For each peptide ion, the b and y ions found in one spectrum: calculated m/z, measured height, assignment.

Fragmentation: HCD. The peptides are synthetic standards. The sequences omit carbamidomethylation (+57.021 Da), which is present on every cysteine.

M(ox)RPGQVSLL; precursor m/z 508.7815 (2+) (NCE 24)
132.102 22 y1
245.186 43 y2
293.642 8 b5 2+
304.144 20 b2
332.218 12 y3
343.176 17 b6 2+
386.692 52 b7 2+
431.286 7 y4
443.234 37 b8 2+
586.277 22 b5
685.345 55 b6
713.419 16 y7
772.377 100 b7
885.461 52 b8

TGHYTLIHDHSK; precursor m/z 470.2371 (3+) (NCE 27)
147.113 21 y1
159.076 16 b2
234.145 26 y2
296.135 58 b3
312.148 74 y5 2+
337.169 3 b6 2+
368.690 18 y6 2+
371.204 45 y3
425.233 13 y7 2+
459.199 18 b4
462.240 16 b8 2+
475.756 29 y8 2+
486.231 53 y4
519.754 26 b9 2+
557.288 97 y9 2+
560.246 24 b5
588.283 24 b10 2+
623.290 100 y5
625.817 42 y10 2+
631.799 29 b11 2+
654.328 18 y11 2+
673.330 63 b6
736.374 18 y6
786.414 24 b7
849.458 8 y7
950.505 8 y8
1038.500 5 b9

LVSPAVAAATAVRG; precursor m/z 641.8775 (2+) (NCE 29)
213.160 38 b2
232.140 3 y2
300.192 19 b3
331.209 5 y3
402.246 6 y4
468.282 14 b5
492.285 63 y11 2+
503.294 13 y5
535.801 36 y12 2+
567.350 20 b6
574.331 29 y6
645.368 56 y7
716.405 100 y8
815.473 34 y9
886.510 21 y10
983.563 51 y11
1070.595 55 y12